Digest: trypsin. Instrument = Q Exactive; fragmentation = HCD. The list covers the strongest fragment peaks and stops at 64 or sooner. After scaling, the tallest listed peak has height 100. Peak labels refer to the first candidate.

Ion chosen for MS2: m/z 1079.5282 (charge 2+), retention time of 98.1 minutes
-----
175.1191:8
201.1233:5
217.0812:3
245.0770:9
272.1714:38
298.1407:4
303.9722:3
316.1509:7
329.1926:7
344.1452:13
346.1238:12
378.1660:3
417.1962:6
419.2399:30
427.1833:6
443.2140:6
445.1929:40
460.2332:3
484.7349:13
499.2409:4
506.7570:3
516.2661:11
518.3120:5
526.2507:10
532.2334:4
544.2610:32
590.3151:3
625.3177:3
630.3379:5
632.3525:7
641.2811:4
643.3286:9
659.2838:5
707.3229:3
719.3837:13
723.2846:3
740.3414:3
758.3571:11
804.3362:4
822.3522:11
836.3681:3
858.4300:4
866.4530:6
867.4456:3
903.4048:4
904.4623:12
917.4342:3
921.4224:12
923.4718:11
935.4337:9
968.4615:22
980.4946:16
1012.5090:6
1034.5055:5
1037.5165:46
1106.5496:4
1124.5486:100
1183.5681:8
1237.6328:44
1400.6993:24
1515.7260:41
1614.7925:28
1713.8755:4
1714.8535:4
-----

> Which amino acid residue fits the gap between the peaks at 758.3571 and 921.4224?
Measured gap 163.0653 versus residue mass 163.0633: a match to tyrosine (Y).

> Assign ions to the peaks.
y1 at 175.1191; b2 at 201.1233; int TD at 217.0812; int DE at 245.0770; y2 at 272.1714; b3-H2O at 298.1407; b3 at 316.1509; int DEV at 344.1452; int TDE at 346.1238; int VDY at 378.1660; a4 at 417.1962; y3 at 419.2399; b4-H2O at 427.1833; int DEVV at 443.2140; b4 at 445.1929; a5 at 516.2661; y4 at 518.3120; b5-H2O at 526.2507; b5 at 544.2610; b6-H2O at 625.3177; y5 at 632.3525; b6 at 643.3286; y6 at 719.3837; b7-H2O at 740.3414; b7 at 758.3571; y7 at 866.4530; b8-H2O at 903.4048; b8 at 921.4224; y8 at 923.4718; y9 at 980.4946; b9 at 1034.5055; y10 at 1037.5165; y11 at 1124.5486; y12 at 1237.6328; y13 at 1400.6993; y14 at 1515.7260; y15 at 1614.7925

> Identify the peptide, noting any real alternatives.
  VTDEVVDYISGGGFSNVFPR: 0.99

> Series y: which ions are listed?
y1, y2, y3, y4, y5, y6, y7, y8, y9, y10, y11, y12, y13, y14 and y15.

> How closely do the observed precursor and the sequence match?
The expected m/z is 1079.5262, making the error +1.9 ppm.